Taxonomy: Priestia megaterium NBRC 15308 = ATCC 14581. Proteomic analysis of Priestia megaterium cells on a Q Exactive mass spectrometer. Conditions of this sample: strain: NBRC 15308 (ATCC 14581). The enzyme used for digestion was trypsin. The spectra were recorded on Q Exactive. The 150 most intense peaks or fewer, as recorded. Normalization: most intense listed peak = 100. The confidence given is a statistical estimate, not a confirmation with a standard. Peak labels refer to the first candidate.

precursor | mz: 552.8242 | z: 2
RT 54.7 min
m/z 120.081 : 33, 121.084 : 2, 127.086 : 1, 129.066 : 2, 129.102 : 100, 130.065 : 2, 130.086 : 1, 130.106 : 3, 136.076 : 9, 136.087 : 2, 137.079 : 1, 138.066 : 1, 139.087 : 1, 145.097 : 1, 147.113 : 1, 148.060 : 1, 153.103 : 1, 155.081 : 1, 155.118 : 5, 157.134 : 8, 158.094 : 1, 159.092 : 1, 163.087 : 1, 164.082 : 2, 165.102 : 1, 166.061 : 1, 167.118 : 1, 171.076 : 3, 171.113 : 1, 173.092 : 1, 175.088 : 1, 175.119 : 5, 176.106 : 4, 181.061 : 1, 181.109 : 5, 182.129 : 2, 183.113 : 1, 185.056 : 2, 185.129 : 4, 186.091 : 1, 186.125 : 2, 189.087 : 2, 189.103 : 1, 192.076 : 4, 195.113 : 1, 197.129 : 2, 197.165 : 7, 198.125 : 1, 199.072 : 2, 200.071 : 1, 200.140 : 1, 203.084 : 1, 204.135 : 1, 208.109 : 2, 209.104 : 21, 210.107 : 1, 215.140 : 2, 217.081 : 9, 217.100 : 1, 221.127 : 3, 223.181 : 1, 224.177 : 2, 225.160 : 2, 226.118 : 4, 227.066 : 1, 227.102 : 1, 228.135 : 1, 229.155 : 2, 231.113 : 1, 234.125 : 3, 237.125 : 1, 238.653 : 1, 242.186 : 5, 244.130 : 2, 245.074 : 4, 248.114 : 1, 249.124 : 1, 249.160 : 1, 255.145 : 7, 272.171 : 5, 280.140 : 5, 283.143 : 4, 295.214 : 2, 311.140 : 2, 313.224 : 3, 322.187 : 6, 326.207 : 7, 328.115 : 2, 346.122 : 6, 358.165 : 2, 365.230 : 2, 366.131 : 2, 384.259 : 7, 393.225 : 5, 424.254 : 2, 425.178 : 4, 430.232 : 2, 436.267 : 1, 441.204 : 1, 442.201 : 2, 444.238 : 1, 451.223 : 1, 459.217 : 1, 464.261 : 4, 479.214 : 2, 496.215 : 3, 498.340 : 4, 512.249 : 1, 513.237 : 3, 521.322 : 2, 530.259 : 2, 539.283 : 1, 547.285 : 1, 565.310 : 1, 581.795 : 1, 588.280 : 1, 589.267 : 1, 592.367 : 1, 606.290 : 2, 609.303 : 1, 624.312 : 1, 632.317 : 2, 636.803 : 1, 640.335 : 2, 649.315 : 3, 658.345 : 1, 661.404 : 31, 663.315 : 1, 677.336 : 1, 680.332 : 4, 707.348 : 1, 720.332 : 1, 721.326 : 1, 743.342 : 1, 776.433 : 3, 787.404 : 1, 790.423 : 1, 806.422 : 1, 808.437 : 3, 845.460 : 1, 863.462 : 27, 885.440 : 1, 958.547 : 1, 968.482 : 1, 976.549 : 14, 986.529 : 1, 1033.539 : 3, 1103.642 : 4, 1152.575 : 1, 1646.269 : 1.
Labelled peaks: 661.404 y5, 863.462 y7, 976.549 y8, 136.076 Y immonium, 255.145 y2-17, 272.171 y2, 175.119 y1, 242.186 b2, 498.340 y4, 776.433 y6, 366.131 int SDY, 225.160 b2-17, 479.214 int LSDY, 224.177 b2-18, 958.547 y8-18, 158.094 y1-17, 137.079 Y immonium+i, 845.460 y7-18
Assignment: KLSDYLLPR
Estimated probability: 99%
Also possible: none close
Molecular formula: C51H85N13O14
Monoisotopic mass: 1103.6339 Da
Precursor error: -0.0 ppm
Share of listed intensity explained: 22%
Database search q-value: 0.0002
Neutral mass: 1103.634 Da